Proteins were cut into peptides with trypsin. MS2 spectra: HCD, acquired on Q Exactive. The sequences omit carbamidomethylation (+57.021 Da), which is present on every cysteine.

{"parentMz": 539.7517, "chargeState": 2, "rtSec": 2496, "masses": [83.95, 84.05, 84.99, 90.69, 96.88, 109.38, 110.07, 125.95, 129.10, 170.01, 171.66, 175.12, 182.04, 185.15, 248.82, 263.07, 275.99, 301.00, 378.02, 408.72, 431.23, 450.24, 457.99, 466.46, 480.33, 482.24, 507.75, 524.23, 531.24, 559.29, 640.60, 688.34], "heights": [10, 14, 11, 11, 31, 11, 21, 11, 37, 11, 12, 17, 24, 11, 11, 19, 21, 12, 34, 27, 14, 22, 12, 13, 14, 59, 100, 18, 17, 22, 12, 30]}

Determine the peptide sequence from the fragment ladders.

The precursor's neutral mass is 1077.489 Da, given m/z 539.7517 and charge 2+.

y series (read from the C-terminus; start 19.018, water plus a proton):
y1 175.12: +156.10 = R
y3 431.23: +256.11 = maybe Q + Q
y4 559.29: +128.06 = Q
y5 688.34: +129.05 = E
Interval from the last y ion to the full peptide (MH+): 390.16 = a gap (residues unknown)

So far the sequence reads <gap 390.16>EQ<gap 256.11>R, with masses in place of the unread parts.

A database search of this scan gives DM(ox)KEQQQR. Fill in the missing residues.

DM(ox)K accounts for the 390.16 gap (calc. 390.157).
QQ accounts for the 256.11 gap (calc. 256.117).
The whole peptide comes to 1077.487 Da, against 1077.489 measured.

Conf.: 99%
Marked peaks: 175.12 (y1+), 431.23 (y3+), 559.29 (y4+), 688.34 (y5+), 408.72 (y6++), 482.24 (y7++), 263.07 (b2+), 450.24 (y7-CH4SO++), 531.24 (parent-NH3++), 84.05 (immonium E-H2O)